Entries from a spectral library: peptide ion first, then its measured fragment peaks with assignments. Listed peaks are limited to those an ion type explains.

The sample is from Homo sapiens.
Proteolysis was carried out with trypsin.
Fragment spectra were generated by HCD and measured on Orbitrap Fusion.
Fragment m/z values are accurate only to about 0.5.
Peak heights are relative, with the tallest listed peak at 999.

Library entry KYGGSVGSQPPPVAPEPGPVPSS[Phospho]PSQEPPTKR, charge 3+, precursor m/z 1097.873
175.11 247 y1
520.47 149 y9++
529.84 98 b11++
578.46 107 b12++
592.35 106 b6
598.39 822 y5
599.28 210 y5 M+1
663.45 253 b14++
695.90 640 y12++
727.41 149 y6
728.41 65 y6 M+1
736.40 115 b8
821.90 154 y16-H3PO4++
864.35 742 b9
865.34 321 b9 M+1
871.17 999 y16++
935.32 229 y17++
951.82 158 b20++
961.47 159 b10
984.17 504 y18++
1039.52 430 y9
1065.27 339 precursor-H3PO4+++
1118.01 98 y21++ or b23-H2O++
1157.02 83 y22-H2O++
1165.88 204 y22++ or y23-H3PO4++
1214.83 413 y23++
1254.66 165 b13
1325.70 370 b14
1326.72 294 b14 M+1
1390.60 203 y12
1391.58 89 y12 M+1
1400.46 70 y27++
1551.73 391 b16
1552.84 131 b16 M+1
Posterior probability: 0.90
Close rivals: KYGGSVGSQPPPVAPEPGPVPS[Phospho]SPSQEPPTKR [0.05]